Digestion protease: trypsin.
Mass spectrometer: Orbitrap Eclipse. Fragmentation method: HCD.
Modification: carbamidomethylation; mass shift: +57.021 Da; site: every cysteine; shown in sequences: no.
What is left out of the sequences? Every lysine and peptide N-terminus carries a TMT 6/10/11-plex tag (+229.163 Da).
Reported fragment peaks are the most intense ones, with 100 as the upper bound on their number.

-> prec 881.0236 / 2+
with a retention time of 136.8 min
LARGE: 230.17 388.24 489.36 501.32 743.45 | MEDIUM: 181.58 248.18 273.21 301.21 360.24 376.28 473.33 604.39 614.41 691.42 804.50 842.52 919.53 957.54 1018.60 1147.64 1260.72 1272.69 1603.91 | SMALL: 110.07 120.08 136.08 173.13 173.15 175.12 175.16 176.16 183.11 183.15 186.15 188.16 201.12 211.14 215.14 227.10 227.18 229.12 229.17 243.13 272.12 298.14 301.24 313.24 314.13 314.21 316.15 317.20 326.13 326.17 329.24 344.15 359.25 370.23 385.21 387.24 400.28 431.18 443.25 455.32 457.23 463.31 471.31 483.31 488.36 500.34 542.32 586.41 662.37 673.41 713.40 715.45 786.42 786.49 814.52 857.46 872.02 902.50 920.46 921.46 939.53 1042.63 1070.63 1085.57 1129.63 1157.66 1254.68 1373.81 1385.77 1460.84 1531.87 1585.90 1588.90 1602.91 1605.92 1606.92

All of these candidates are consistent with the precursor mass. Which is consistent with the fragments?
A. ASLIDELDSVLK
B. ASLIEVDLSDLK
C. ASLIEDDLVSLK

ASLIEVDLSDLK, candidate B.

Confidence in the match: 99%
Assigned peaks:
173.13 → SL-CO internal
183.11 → SL-H2O internal
201.12 → SL internal
215.14 → IE-CO internal
227.18 → LI internal
229.12 → EV internal
230.17 → whole tag
243.13 → IE internal
273.21 → a1
298.14 → DLS-H2O internal
301.21 → b1
314.21 → SLI internal
316.15 → DLS internal
326.13 → EVD-H2O internal
344.15 → EVD internal
359.25 → y1-NH3
360.24 → a2
370.23 → b2-H2O
376.28 → y1
388.24 → b2
431.18 → DLSD internal
443.25 → SLIE internal
457.23 → IEVD internal
473.33 → a3
483.31 → b3-H2O
489.36 → y2
501.32 → b3
586.41 → a4
604.39 → y3
614.41 → b4
673.41 → y4-H2O
691.42 → y4
715.45 → a5
743.45 → b5
786.49 → y5-H2O
804.50 → y5
814.52 → a6
842.52 → b6
872.02 → p-H2O^2+
902.50 → y6-NH3
919.53 → y6
939.53 → b7-H2O
957.54 → b7
1018.60 → y7
1042.63 → a8
1070.63 → b8
1129.63 → y8-H2O
1147.64 → y8
1157.66 → b9
1254.68 → b10-H2O
1260.72 → y9
1272.69 → b10
1373.81 → y10
1385.77 → b11
1460.84 → y11